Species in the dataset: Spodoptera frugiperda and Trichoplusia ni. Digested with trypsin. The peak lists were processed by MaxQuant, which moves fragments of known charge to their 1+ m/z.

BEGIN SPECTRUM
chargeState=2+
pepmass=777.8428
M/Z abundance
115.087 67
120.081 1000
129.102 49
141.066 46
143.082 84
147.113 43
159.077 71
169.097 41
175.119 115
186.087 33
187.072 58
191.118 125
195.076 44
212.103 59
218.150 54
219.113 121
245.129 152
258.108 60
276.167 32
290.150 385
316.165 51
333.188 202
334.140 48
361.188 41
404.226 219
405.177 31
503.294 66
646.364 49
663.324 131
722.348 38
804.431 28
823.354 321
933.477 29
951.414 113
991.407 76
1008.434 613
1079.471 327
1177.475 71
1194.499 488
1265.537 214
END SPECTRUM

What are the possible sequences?
AAFAN(+0.98)AGQC(+57.02)C(+57.02)VAGTR
Assignment confidence: 0.99

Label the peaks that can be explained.
a2 (115.087); immonium F (120.081); int(GT-H2O) (141.066); b2 (143.082); int(GT) (159.077); y1 (175.119); int(GQ) (186.087); int(AN(+0.98)) (187.072); int(AF-CO) (191.118); int(AF) (219.113); int(AN(+0.98)A) (258.108); y2 (276.167); b3 (290.150); y3-NH3 (316.165); y3 (333.188); int(FAN(+0.98)) (334.140); b4 (361.188); y4 (404.226); int(AFAN(+0.98)) (405.177); y5 (503.294); y6 (663.324); y7 (823.354); y8 (951.414); y9-NH3 (991.407); y9 (1008.434); y10 (1079.471); y11-NH3 (1177.475); y11 (1194.499); y12 (1265.537)

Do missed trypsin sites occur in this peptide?
No missed sites.

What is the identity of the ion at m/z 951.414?
m/z 951.414 = y8; the last 8 residues (QCCVAGTR), charge 1+.

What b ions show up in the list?
b2, b3 and b4.